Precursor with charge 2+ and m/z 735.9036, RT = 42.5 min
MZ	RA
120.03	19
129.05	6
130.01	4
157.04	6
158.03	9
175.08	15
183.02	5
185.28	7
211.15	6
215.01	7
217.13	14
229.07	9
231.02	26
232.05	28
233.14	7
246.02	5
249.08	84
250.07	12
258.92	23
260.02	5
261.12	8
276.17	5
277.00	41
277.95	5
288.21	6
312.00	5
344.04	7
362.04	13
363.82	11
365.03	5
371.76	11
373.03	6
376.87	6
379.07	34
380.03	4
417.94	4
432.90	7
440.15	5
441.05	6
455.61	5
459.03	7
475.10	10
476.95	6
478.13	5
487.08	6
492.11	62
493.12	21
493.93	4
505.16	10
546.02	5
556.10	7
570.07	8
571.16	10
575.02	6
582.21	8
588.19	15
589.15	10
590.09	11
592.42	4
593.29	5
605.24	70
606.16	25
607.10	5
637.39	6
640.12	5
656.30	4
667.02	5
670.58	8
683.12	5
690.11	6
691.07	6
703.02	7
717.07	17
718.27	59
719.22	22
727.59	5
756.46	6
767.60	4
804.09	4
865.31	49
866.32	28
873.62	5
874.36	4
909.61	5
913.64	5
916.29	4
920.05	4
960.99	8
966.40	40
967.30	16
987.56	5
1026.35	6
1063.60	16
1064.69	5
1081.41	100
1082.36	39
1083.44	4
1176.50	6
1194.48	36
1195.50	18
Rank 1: EFIDTFLLLFGR (99%)
PTMs: none | Chemical formula: C72H107N15O18 | Precursor mass error: +0.5 ppm | Explained intensity: 62% | Bonds covered: 10 of 11 | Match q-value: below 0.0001 | Protein: choline-phosphate cytidylyltransferase (Pcyt1, Q7K4C7) | Species: Drosophila melanogaster | Neutral mass: 1469.793 Da | Order taken from the database: E1-F2
Fragment ions: 120.03 is immonium F; 157.04 is y(1)-H2O; 158.03 is y(1)-NH3; 175.08 is y(1); 215.01 is y(2)-NH3; 232.05 is y(2); 249.08 is a(2); 258.92 is b(2)-H2O; 277.00 is b(2); 362.04 is a(3) or y(3)-NH3; 379.07 is y(3); 380.03 is y(3) isotope; 487.08 is b(4)-H2O; 492.11 is y(4); 493.12 is y(4) isotope; 505.16 is b(4); 588.19 is b(5)-H2O or y(5)-NH3; 605.24 is y(5); 718.27 is y(6); 719.22 is y(6) isotope; 865.31 is y(7); 966.40 is y(8); 967.30 is y(8) isotope; 1081.41 is y(9); 1082.36 is y(9) isotope; 1176.50 is y(10)-H2O; 1194.48 is y(10); 1195.50 is y(10) isotope

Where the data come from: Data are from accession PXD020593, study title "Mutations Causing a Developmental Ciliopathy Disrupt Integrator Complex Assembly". Species listed for the study: Drosophila melanogaster and Homo sapiens. Conditions of this sample: strain: S2. The protein sample was treated with trypsin for digestion. Spectra from Orbitrap Fusion. Fragment tolerance: 0.5 m/z.